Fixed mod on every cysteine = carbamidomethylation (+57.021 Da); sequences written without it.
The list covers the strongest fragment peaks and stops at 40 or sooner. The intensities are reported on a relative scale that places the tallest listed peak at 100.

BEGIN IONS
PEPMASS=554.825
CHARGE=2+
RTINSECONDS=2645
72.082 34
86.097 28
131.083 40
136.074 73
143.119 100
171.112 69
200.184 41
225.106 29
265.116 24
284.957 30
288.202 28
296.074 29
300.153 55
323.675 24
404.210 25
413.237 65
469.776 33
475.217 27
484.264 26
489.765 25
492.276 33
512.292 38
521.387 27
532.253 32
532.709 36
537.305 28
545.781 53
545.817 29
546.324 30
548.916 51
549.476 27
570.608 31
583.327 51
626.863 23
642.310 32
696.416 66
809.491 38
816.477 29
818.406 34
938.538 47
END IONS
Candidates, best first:
* AVELIASHLR, 90%
Modified residues: none; Formula: C49H85N15O14; Calculated monoisotopic mass: 1107.6400 Da; Share of listed intensity explained: 44%; Cleavages seen: 6 of 9; Protein match: Poly(RC)-binding protein 1 (L484_024555, W9RHP7); Precursor neutral mass: 1107.635 Da
Annotation: immonium V 72.082, immonium L/I 86.097, a2 143.119, b2 171.112, y2 288.202, b3 300.153, b4 413.237, y8(2+) 469.776, y4 512.292, parent-18(2+) 545.817, y5 583.327, y6 696.416, y7 809.491, y8 938.538

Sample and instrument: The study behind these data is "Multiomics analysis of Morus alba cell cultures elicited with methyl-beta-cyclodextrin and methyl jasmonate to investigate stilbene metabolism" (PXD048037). Organism of origin: Morus alba. The sample: material: suspension culture cells; extract: total protein, phenol extraction, tryptic digest; time: 72 h. Proteolysis: trypsin. Acquisition details: instrument 6550 iFunnel Q-TOF LC/MS, fragmentation CID.